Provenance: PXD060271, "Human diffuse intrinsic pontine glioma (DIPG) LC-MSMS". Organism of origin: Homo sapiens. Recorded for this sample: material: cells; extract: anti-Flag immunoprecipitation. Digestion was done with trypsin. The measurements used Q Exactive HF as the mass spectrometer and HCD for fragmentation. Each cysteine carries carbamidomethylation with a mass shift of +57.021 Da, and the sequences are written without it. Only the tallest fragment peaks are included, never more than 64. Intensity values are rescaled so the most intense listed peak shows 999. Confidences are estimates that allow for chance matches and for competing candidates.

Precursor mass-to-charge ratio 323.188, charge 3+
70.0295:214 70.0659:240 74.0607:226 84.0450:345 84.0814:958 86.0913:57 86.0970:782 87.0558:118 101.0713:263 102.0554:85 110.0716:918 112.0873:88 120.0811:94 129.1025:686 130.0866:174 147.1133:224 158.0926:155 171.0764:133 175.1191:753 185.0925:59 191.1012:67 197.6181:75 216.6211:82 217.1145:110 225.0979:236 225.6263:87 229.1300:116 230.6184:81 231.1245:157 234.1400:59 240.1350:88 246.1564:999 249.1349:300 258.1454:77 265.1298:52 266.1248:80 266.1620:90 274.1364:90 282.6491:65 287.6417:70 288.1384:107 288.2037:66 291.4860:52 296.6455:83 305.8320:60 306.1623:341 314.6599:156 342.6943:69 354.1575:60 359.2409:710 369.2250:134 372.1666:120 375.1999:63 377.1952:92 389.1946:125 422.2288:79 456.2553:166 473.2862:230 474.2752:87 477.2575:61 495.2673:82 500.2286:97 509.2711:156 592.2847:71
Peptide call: KHQTNLAR
Reliability: 99%
Competing matches: none found
Mods: none
Elemental formula: C40H70N16O12
Explained intensity: 60%
Protein's organism: Homo sapiens
Order not shown by the fragments: K1-H2, Q3-T4
Ion assignments: 175.1191 -> y1, 246.1564 -> y2, 359.2409 -> y3, 473.2862 -> y4, 266.1620 -> b2, 495.2673 -> b4, 158.0926 -> y1-NH3, 229.1300 -> y2-NH3, 456.2553 -> y4-NH3, 342.6943 -> y6-H2O++, 249.1349 -> b2-NH3, 377.1952 -> b3-NH3, 477.2575 -> b4-H2O, 592.2847 -> b5-NH3, 296.6455 -> b5-NH3++, 266.1248 -> HQ internal, 74.0607 -> imm. T, 84.0450 -> imm. Q-NH3, 84.0814 -> imm. K-NH3, 86.0970 -> imm. L/I, 87.0558 -> imm. N, 101.0713 -> imm. Q, 110.0716 -> imm. H, 112.0873 -> imm. R-NH3